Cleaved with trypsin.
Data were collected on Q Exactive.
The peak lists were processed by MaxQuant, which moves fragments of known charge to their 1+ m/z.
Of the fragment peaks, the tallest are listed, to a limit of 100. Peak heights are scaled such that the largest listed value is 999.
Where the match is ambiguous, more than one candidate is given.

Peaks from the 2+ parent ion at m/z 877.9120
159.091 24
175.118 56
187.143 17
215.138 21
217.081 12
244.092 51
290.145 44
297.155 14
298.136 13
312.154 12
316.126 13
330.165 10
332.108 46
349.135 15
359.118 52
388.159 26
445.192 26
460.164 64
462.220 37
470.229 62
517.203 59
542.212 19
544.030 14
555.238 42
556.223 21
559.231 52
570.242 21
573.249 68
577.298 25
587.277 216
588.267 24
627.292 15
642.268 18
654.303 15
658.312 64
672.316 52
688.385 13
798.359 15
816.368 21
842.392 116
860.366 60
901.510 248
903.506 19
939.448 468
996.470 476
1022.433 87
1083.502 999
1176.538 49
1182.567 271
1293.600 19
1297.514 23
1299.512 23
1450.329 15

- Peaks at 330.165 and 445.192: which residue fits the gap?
  Here the gap is 115.027, a match for aspartate (D) with its residue mass of 115.027.

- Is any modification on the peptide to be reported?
  No, none to report.

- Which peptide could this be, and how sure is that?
  #1 LTDDQVSGPPSAPAEDR - 0.99

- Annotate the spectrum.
  1083.502 y11, 996.470 y10, 939.448 y9, 1182.567 y12, 587.277 y5, 842.392 y8, 573.249 b5, 460.164 internal-TDDQ, 658.312 y6, 470.229 y9++, 175.118 y1, 672.316 b6, 359.118 internal-DDQ, 244.092 internal-DQ, 332.108 internal-TDD, 290.145 y2, 555.238 b5-H2O, 445.192 b4, 556.223 b5-NH3, 215.138 b2, 816.368 b8, 1293.600 y13-NH3, 187.143 a2, 654.303 b6-H2O, 798.359 b8-H2O, 298.136 internal-PAE, 312.154 b3-H2O, 217.081 internal-TD, 330.165 b3